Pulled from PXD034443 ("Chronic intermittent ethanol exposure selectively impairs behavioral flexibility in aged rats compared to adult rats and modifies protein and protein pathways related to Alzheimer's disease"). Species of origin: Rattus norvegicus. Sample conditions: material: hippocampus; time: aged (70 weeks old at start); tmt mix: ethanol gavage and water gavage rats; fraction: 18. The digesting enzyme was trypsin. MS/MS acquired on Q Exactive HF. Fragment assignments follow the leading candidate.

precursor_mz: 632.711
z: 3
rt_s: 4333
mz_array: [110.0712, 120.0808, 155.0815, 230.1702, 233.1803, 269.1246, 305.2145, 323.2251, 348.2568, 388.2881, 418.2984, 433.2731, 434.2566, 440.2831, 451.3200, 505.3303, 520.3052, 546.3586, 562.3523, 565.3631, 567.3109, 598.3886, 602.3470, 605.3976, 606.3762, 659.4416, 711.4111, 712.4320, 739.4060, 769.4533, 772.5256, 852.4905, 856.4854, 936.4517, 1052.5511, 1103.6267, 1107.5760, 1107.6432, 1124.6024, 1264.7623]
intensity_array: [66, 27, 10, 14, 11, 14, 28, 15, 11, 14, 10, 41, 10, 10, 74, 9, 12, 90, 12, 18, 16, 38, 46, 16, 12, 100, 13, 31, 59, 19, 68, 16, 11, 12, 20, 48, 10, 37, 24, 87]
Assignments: [(451.32, "y1 +K[+304.2071]"), (598.39, "y2 +F"), (712.43, "y3 +N"), (769.45, "y4 +G"), (856.49, "y5 +S"), (1124.60, "y8 +PGN"), (433.27, "b1 +[+304.2071]-Q"), (546.36, "b2 +L"), (659.44, "b3 +I"), (772.53, "b4 +L"), (1107.58, "y8-NH3"), (155.08, "PG internal"), (269.12, "PGN internal"), (120.08, "imm(F)"), (305.21, "tag ion")]
Peptide call: [+304.2071]-QLILPGNSGNFK[+304.2071] (confidence 0.99)
Elemental formula: C74[13C]14H144N18[15N]4O23; Matched intensity: 50%; Cleavages seen: 9 of 11; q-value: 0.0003; Species: Rattus norvegicus